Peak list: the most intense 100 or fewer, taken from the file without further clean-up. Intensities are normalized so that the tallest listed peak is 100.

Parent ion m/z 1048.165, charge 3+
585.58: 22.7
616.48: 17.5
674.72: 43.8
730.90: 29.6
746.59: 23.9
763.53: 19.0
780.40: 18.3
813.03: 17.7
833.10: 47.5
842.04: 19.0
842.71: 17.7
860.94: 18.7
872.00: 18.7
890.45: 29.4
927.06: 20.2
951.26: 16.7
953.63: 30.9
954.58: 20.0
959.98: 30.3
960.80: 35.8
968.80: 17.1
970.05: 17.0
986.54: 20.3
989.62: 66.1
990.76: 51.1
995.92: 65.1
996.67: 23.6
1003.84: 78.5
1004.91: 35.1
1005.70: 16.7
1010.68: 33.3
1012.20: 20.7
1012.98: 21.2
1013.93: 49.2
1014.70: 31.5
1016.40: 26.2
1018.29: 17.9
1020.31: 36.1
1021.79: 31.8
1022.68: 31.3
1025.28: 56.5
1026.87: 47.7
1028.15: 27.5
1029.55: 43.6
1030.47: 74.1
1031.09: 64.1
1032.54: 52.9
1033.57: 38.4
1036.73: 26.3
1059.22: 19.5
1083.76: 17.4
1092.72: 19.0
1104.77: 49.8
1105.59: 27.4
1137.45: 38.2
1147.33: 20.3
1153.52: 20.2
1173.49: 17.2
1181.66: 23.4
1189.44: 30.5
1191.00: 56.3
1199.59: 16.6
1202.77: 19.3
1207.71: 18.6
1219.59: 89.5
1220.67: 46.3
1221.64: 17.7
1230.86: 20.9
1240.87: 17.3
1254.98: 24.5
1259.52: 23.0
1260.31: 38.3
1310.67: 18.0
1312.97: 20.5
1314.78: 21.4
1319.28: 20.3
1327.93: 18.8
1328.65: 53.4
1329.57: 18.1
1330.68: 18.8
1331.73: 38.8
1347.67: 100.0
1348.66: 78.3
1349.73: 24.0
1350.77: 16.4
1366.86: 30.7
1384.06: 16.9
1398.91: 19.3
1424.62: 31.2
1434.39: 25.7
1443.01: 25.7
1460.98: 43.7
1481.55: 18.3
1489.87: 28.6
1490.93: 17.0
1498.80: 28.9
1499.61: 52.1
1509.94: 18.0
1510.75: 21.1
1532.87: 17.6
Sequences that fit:
1) C[Carbamidomethyl]SVTSVESTVSSGTQTAIQDDPEQFEVIK (high, 90%)
Elemental formula: C131H212N34O53S; Calculated mass: 3141.4660 Da; Matched intensity: 33%; Protein: Brefeldin A-inhibited guanine nucleotide-exchange protein 2 (Arfgef2, A2A5R2); Taxon: Mus musculus
Assignments:
ion	m/z
y6 or b7	763.53
b17-H2O²⁺	833.10
b17²⁺	842.04
b19-H2O²⁺	953.63
y17²⁺	959.98
y8	989.62
y8 13C	990.76
y18²⁺	1003.84
b20²⁺	1020.31
y9	1104.77
y9 13C	1105.59
b11	1137.45
y21²⁺	1147.33
y22²⁺ or b23²⁺	1191.00
y10	1219.59
y10 13C	1220.67
b24²⁺ or y23²⁺	1254.98
y11-NH3	1330.68
y11	1347.67
y11 13C	1348.66
y26²⁺	1398.91
y12	1460.98
b28²⁺	1498.80
b15	1510.75

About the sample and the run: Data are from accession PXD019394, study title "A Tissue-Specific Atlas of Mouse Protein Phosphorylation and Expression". The sample derives from Mus musculus. Sample details: run type: fraction series; material: brain; extract: whole proteome, in-gel tryptic digest; fraction: 3. The digestion used trypsin. Fragmentation by CID; spectra measured on LTQ Orbitrap. The fragment scans are low resolution (about ±0.5 m/z).